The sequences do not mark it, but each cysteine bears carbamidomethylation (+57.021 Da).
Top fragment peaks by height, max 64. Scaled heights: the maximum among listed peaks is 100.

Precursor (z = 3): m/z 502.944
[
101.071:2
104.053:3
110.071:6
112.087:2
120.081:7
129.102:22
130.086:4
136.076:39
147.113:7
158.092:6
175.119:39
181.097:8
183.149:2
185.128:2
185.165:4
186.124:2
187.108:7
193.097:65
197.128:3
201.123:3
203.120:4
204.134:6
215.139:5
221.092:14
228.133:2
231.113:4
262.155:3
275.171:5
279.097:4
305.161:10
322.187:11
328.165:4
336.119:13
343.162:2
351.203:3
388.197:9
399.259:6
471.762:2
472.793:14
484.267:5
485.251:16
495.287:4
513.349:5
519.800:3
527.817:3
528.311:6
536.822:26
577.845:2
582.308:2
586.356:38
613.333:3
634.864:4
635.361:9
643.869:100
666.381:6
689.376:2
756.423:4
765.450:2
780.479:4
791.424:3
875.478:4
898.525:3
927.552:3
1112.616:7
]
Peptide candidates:
* GYDVQFGARPLKR (confidence 0.99)
PTMs: none; Calculated monoisotopic mass: 1505.8103 Da; Bond coverage: 7 of 12; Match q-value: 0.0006; Observed mass: 1505.810 Da; Order not shown by the fragments: G1-Y2, G7-R9, P10-K12
Annotation:
m/z 101.071: imm. Q
m/z 112.087: imm. R-NH3
m/z 120.081: imm. F
m/z 136.076: imm. Y
m/z 158.092: y1-NH3
m/z 175.119: y1
m/z 193.097: a2
m/z 221.092: b2
m/z 228.133: VQ internal
m/z 279.097: YD internal
m/z 336.119: b3
m/z 343.162: DVQ internal
m/z 399.259: y7 2+
m/z 472.793: y8 2+
m/z 513.349: y4
m/z 528.311: y9-NH3 2+
m/z 536.822: y9 2+
m/z 577.845: y10-NH3 2+
m/z 586.356: y10 2+
m/z 634.864: y11-H2O 2+
m/z 635.361: y11-NH3 2+
m/z 643.869: y11 2+
m/z 780.479: y7-NH3
m/z 927.552: y8-NH3

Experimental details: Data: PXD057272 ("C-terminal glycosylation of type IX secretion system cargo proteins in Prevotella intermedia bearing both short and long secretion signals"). The material is from Prevotella intermedia ATCC 25611 = DSM 20706. Sample conditions: strain: ATCC 25611; medium: brain-heart infusion and tryptic soy broth with hemin, vitamin K and cysteine; time: 24 h growth. Proteolysis: trypsin. Spectrometer: Orbitrap Fusion Lumos.